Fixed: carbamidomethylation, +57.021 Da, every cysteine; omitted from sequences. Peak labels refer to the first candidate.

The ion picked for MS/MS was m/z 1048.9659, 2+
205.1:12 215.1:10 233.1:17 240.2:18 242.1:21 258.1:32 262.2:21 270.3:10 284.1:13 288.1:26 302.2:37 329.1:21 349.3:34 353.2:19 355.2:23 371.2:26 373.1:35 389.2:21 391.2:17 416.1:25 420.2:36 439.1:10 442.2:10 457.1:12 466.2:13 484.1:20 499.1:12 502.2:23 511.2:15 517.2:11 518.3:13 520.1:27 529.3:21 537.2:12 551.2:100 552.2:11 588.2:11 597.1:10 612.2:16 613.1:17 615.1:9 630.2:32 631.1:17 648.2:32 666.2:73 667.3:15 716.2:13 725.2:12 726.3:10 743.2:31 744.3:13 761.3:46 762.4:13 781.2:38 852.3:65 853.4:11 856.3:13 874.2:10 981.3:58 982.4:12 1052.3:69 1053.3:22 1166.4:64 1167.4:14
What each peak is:
a2	205.1
b2	233.1
y2	262.2
y3	349.3
b4-H2O	373.1
b4	391.2
y4	420.2
b5-H2O	502.2
b5	520.1
y5	551.2
y5 13C	552.2
y12++	612.2
b6-H2O	630.2
b6	648.2
y6	666.2
y6 13C	667.3
y14++	725.2
b7-H2O	743.2
b7	761.3
b7 13C	762.4
y7	781.2
y8	852.3
y8 13C	853.4
b8-H2O	856.3
y9	981.3
y9 13C	982.4
y10	1052.3
y10 13C	1053.3
y11	1166.4
y11 13C	1167.4
Candidate: MTSAEQLLGNAEADDMASSR, probability 99%
Formula: C82H137N25O35S2 | Error: +1.1 ppm | Share of listed intensity explained: 63% | Backbone bonds with an ion: 16 of 19 | Species: Bacillus subtilis | Precursor neutral mass: 2095.917 Da | Order not shown by the fragments: M1-T2, S3-A4, S19-R20

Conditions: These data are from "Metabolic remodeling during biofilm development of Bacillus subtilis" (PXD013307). This sample is of Bacillus subtilis subsp. subtilis NCIB 3610 = ATCC 6051 = DSM 10 origin. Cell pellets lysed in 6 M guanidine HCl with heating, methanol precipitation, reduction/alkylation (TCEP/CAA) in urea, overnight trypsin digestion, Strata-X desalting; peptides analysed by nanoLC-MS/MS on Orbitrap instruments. Sample details: strain: NCIB 3610; material: pellicle biofilm cells; time: 28 h. Cleaved with trypsin. The fragmentation method was HCD. Expect fragment mass errors of up to 0.5 m/z.